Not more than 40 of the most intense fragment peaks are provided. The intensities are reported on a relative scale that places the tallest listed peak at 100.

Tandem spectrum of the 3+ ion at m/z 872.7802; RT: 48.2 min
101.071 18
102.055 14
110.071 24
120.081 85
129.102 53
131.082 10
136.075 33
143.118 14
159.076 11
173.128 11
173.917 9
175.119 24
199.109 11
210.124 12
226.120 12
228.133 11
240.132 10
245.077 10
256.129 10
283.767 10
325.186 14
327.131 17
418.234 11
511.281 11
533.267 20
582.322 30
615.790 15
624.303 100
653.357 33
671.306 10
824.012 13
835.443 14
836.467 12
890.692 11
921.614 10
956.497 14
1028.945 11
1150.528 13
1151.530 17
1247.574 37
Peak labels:
y(1) +R	175.119
y(5)	533.267
y(11)	1150.528
y(12)++ +P	624.303
b(1) +[+57.0215]-T	159.076
b(2) +P	256.129
b(5) +AAL	511.281
b(6) +A	582.322
b(7) +A	653.357
y(12)-NH3++	615.790
a(1)	131.082
a(2)	228.133
internal PAA	240.132
immonium Y	136.075
y(11) isotope	1151.530
Assignment: [+57.0215]-TPAALAALSLTGSGTPPTAANYPSSSR - long shot
Precursor neutral mass: 2615.319 Da

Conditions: The sample was sourced from Homo sapiens. The proteins had been digested by trypsin. Instrument: Q Exactive.